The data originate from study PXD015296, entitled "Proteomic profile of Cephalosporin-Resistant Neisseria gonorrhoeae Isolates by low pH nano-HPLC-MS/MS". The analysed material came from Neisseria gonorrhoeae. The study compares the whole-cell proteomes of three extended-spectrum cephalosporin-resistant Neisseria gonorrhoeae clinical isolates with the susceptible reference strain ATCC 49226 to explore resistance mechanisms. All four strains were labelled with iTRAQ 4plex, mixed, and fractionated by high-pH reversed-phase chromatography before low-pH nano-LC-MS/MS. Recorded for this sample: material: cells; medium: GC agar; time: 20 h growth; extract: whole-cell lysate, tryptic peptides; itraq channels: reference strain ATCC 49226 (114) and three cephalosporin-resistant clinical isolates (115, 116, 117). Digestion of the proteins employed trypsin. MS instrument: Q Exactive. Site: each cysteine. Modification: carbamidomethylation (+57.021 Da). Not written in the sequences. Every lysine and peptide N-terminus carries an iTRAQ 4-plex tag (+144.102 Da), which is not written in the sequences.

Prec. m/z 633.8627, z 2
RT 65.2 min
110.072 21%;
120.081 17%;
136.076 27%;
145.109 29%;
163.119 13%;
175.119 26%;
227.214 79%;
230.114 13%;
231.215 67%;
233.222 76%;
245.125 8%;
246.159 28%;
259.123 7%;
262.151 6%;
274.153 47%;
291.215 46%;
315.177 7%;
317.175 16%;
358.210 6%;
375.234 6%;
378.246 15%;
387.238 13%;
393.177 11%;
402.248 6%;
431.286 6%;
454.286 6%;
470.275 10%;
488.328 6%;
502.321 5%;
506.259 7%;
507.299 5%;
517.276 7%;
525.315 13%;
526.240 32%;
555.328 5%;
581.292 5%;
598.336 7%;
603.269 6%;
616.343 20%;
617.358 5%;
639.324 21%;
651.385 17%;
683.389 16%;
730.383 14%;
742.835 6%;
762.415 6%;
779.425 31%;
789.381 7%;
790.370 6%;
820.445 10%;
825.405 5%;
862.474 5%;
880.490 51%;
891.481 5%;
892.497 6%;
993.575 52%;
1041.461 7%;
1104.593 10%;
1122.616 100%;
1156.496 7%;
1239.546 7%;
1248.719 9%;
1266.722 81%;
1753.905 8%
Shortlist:
1) EITQYILSR 0.99
Modifications: only the fixed ones | Calculated mass: 1265.7101 Da | Backbone bonds with an ion: 7 of 8 | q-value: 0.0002
Fragment annotation: [(175.119, "y1"), (262.151, "y2"), (375.234, "y3"), (488.328, "y4"), (651.385, "y5"), (880.490, "y7"), (993.575, "y8"), (274.153, "b1"), (387.238, "b2"), (616.343, "b4"), (892.497, "b6"), (245.125, "y2-NH3"), (358.210, "y3-NH3"), (762.415, "y6-NH3"), (862.474, "y7-H2O"), (470.275, "b3-H2O"), (598.336, "b4-H2O"), (246.159, "a1"), (1266.722, "precursor"), (393.177, "TQY internal"), (506.259, "ITQY internal"), (136.076, "Imm-Y"), (145.109, "intact tag")]